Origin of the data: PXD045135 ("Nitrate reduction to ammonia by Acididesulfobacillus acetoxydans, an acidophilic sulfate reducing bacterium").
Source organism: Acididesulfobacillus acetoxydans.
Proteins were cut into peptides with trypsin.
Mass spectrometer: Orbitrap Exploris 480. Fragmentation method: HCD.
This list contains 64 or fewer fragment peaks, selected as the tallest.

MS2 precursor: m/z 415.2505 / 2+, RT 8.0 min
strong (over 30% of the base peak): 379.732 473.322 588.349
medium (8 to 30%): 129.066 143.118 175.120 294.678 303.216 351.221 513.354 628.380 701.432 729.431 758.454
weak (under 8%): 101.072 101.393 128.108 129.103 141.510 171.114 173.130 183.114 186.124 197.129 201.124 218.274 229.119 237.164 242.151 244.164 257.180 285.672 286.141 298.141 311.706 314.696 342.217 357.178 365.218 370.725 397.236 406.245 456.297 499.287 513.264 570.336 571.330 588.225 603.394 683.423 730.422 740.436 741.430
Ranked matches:
  AGLDGIKR 0.99
Modified residues: none
Elemental formula: C35H64N12O11
Explained intensity: 80%
Bond coverage: 6 of 7
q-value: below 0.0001
Protein match: Glutamine synthetase (DEACI_1897, A0A8S0VWU5)
Position in protein: 350-357
Protein's organism: Acididesulfobacillus acetoxydans
Precursor neutral mass: 828.486 Da
Residues whose order the peaks leave open: G5-I6
Ion assignments:
a2 101.07
b2 129.07
int. GL-CO 143.12
int. GL 171.11
y1 175.12
int. LD-CO 201.12
int. LD 229.12
y4 2+ 237.16
b3 242.15
y5-H2O 2+ 285.67
int. GLD 286.14
y5 2+ 294.68
y2 303.22
y6-H2O 2+ 342.22
y6 2+ 351.22
b4 357.18
y7-H2O 2+ 370.73
y7 2+ 379.73
parent-H2O 2+ 406.25
y4-NH3 456.30
y4 473.32
y5-H2O 570.34
y5 588.35
y6-H2O 683.42
y6 701.43
y7-NH3 741.43
y7 758.45